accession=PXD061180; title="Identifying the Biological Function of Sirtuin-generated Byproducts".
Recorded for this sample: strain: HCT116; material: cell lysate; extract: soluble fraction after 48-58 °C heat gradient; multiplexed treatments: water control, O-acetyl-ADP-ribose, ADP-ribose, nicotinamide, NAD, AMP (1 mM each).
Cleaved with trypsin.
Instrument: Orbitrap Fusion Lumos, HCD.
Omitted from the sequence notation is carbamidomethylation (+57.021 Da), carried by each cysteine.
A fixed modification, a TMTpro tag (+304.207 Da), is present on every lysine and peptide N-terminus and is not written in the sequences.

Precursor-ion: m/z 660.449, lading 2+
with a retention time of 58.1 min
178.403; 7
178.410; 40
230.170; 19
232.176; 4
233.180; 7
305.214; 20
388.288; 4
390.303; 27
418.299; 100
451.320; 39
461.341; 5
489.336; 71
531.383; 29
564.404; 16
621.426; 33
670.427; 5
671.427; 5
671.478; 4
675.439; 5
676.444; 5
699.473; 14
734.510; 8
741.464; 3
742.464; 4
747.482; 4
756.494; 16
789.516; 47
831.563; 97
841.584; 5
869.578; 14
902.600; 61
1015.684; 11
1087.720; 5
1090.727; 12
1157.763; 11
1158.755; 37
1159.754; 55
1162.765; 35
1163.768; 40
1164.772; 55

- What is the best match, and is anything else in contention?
  LAPLGLK (prob. 99%)

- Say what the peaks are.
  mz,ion
451.320,y1
564.404,y2
621.426,y3
734.510,y4
831.563,y5
902.600,y6
418.299,b1
489.336,b2
699.473,b4
756.494,b5
869.578,b6
390.303,a1
461.341,a2
671.478,a4
841.584,a6
305.214,intact tag

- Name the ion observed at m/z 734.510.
  The ion y4 gives the peak at m/z 734.510; it corresponds to the last 4 residues (LGLK), charge 1+.